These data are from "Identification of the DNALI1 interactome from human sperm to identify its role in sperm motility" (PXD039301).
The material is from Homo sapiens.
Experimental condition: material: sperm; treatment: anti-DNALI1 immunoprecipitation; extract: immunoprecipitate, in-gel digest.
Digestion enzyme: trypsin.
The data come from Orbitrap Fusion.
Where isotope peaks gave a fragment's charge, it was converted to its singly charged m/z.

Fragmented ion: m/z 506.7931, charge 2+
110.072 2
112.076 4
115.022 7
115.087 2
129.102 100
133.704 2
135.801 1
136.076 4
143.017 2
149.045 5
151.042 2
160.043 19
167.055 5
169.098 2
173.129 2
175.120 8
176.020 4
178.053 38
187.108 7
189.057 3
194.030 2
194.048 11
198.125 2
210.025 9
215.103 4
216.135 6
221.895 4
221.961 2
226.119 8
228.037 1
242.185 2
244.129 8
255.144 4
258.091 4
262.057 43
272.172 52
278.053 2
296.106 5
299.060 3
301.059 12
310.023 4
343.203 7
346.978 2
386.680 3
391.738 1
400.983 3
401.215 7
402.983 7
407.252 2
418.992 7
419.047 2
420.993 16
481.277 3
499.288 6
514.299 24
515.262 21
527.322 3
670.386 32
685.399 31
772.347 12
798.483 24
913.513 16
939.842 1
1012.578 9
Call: VDKK[+27.9949]IEPR [very likely, 90%]
Elemental formula: C44H77N13O14 | Calculated monoisotopic mass: 1011.5713 Da | Precursor mass error: +0.3 ppm | Cleavages seen: 7 of 7 | Precursor neutral mass: 1011.572 Da | Order not shown by the fragments: none
Identified fragments: 175.12 y1, 187.11 a2, 215.10 b2, 255.14 y2-NH3, 272.17 y2, 343.20 b3, 401.22 y3, 481.28 b4-H2O, 499.29 b4, 514.30 y4, 527.32 int(KK[+27.9949]IE), 670.39 y5, 798.48 y6, 913.51 y7, 1012.58 precursor